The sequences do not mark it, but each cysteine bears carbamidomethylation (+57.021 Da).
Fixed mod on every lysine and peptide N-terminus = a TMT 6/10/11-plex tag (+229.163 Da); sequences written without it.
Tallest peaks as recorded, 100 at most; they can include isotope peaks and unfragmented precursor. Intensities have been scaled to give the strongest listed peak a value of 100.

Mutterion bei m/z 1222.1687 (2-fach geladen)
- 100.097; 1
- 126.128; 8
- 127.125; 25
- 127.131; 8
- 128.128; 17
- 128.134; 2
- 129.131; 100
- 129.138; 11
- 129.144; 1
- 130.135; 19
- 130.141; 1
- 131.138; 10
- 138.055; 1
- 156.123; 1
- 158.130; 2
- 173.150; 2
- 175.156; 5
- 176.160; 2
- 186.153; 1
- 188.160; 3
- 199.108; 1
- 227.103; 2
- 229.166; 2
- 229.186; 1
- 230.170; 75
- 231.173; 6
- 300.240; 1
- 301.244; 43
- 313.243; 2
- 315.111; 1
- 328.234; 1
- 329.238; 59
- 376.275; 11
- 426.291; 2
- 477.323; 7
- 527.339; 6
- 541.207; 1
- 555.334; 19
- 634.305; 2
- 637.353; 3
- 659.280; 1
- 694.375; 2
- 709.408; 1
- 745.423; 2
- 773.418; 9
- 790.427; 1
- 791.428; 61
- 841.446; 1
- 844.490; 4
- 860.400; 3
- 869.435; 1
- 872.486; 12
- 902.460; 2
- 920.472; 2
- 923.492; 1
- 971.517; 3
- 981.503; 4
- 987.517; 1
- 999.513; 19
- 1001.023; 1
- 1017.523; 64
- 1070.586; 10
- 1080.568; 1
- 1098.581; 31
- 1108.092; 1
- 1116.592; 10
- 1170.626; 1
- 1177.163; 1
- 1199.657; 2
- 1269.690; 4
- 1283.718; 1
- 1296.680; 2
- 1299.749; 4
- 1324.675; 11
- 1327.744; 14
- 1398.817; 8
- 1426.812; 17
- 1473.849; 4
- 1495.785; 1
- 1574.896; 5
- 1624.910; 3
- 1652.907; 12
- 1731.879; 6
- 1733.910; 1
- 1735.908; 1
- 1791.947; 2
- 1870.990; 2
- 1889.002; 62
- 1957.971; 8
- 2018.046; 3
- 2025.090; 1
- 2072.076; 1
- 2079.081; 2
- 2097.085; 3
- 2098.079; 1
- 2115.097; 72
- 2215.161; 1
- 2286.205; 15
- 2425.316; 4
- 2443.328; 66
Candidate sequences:
1. VPEPGCTKVPEPGCTK, probability 0.99
Modifications: only the fixed ones
Monoisotopic mass: 2442.3219 Da
Protein match: Small proline-rich protein 3 (SPRR3, Q9UBC9)
Species: Homo sapiens
Precursor neutral mass: 2442.323 Da
Order not shown by the fragments: none
Assignments: reporter ion at 126.13, reporter ion at 127.13, reporter ion at 127.13, reporter ion at 128.13, reporter ion at 128.13, reporter ion at 129.13, reporter ion at 129.14, reporter ion at 129.14, reporter ion at 130.14, reporter ion at 130.14, reporter ion at 131.14, PE-CO internal at 199.11, PE internal at 227.10, whole tag at 230.17, whole tag isotope at 231.17, a1 at 301.24, PGC internal at 315.11, b1 at 329.24, y1 at 376.28, b2 at 426.29, y2 at 477.32, a3 at 527.34, PEPGC internal at 541.21, b3 at 555.33, y3 at 637.35, y4 at 694.38, b5 at 709.41, y5-H2O at 773.42, y5 at 791.43, a6 at 841.45, b6 at 869.44, PGCTKV internal at 872.49, y6-H2O at 902.46, y6 at 920.47, y7-H2O at 999.51, y7 at 1017.52, y8-H2O at 1098.58, y8 at 1116.59, a8 at 1299.75, b8 at 1327.74, a9 at 1398.82, b9 at 1426.81, y9 at 1473.85, y10 at 1574.90, a11 at 1624.91, b11 at 1652.91, y12 at 1791.95, y13-H2O at 1870.99, y13 at 1889.00, y14 at 2018.05, y15-H2O at 2097.09, y15-H2O isotope at 2098.08, y15 at 2115.10, prec at 2443.33

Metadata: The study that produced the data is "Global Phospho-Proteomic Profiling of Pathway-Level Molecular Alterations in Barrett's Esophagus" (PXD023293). Organism(s): Homo sapiens. For digestion, trypsin was used. MS used: Q Exactive HF-X. Processing: isotope clusters collapsed and converted to charge 1; other peaks left as measured.